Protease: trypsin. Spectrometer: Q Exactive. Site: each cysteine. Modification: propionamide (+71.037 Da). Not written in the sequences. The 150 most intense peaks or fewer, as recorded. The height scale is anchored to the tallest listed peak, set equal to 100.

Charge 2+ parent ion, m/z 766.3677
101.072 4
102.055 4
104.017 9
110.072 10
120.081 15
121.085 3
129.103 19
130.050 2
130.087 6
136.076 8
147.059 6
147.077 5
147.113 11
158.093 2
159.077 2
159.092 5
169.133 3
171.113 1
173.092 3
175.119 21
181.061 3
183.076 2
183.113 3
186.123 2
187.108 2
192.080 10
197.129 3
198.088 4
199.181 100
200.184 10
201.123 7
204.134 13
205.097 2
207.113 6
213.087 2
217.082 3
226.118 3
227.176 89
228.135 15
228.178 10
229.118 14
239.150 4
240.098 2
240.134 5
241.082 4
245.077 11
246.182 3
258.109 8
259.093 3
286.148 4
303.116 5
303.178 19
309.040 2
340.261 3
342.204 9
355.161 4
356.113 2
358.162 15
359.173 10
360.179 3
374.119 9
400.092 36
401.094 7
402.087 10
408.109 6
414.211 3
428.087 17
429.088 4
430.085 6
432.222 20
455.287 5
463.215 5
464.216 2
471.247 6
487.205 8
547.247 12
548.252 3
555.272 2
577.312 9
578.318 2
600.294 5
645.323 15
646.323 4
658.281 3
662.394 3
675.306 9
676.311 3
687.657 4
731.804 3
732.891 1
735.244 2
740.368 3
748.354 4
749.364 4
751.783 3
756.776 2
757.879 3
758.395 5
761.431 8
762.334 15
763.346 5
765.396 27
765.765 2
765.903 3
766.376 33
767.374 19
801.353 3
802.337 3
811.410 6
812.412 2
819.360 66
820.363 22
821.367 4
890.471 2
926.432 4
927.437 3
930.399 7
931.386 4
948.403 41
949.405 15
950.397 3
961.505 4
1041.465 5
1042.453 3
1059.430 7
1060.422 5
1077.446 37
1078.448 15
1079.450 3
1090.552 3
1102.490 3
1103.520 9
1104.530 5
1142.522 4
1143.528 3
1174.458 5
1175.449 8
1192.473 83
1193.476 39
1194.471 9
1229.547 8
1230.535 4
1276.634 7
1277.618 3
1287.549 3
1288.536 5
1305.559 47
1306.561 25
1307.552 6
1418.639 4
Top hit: LLIDEEGSQDEQR
Estimated confidence: almost certain, 99%
PTMs: none
Calculated mass: 1530.7162 Da
Precursor mass error: +3.0 ppm
Matched intensity: 61%
Bond coverage: 12 of 12
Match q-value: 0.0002
Precursor neutral mass: 1530.721 Da
Peak annotations: [(101.072, "imm Q"), (102.055, "imm E"), (158.093, "y1-NH3"), (175.119, "y1"), (199.181, "a2"), (200.184, "a2 isotope"), (201.123, "int(ID-CO)"), (217.082, "int(DE-CO)"), (227.176, "b2"), (228.178, "b2 isotope"), (229.118, "int(ID)"), (240.098, "int(EQ-H2O)"), (241.082, "int(EE-H2O)"), (245.077, "int(DE)"), (258.109, "int(EQ)"), (259.093, "int(EE)"), (286.148, "y2-NH3"), (303.178, "y2"), (340.261, "b3"), (342.204, "int(LID)"), (358.162, "int(IDE)"), (374.119, "int(DEE)"), (414.211, "y3-H2O"), (432.222, "y3"), (455.287, "b4"), (471.247, "int(LIDE)"), (487.205, "int(IDEE)"), (547.247, "y4"), (548.252, "y4 isotope"), (658.281, "y5-NH3"), (675.306, "y5"), (676.311, "y5 isotope"), (762.334, "y6"), (801.353, "y7-H2O"), (802.337, "y7-NH3"), (819.360, "y7"), (820.363, "y7 isotope"), (821.367, "y7 2nd isotope"), (930.399, "y8-H2O"), (948.403, "y8"), (949.405, "y8 isotope"), (1059.430, "y9-H2O"), (1077.446, "y9"), (1078.448, "y9 isotope"), (1079.450, "y9 2nd isotope"), (1174.458, "y10-H2O"), (1175.449, "y10-NH3"), (1192.473, "y10"), (1193.476, "y10 isotope"), (1194.471, "y10 2nd isotope"), (1229.547, "b11"), (1287.549, "y11-H2O"), (1288.536, "y11-NH3"), (1305.559, "y11"), (1306.561, "y11 isotope"), (1418.639, "y12")]